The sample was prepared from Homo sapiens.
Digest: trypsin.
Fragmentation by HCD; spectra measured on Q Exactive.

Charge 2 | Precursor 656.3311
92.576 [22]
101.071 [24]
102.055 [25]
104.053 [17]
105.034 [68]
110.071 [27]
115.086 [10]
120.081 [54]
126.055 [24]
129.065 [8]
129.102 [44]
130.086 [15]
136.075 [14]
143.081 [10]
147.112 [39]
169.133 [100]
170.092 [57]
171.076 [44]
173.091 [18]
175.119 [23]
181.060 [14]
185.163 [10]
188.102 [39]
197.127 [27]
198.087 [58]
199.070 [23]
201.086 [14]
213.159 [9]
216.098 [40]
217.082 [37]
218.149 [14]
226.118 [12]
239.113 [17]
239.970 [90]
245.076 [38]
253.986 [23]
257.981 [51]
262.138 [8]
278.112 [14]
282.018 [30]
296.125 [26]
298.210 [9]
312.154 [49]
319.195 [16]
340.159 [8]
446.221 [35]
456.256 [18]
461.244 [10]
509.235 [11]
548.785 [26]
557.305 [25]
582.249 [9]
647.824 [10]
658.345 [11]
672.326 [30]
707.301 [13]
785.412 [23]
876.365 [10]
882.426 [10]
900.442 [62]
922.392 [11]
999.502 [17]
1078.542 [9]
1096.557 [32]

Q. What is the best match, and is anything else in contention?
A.
- QSPVDIDTHTAK: secure

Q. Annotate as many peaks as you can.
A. 900.442 (y8), 198.087 (b2-H2O), 312.154 (internal PVD), 129.102 (y1-H2O), 216.098 (b2), 188.102 (a2), 147.112 (y1), 1096.557 (y10), 672.326 (y6), 110.071 (imm. H), 296.125 (b3-NH3), 548.785 (y10²⁺), 557.305 (y5), 101.071 (a1), 199.070 (b2-NH3), 785.412 (y7), 456.256 (y4), 999.502 (y9), 319.195 (y3), 130.086 (y1-NH3), 218.149 (y2), 509.235 (b5-H2O), 647.824 (precursor-NH3²⁺), 882.426 (y8-H2O), 1078.542 (y10-H2O), 340.159 (internal THT)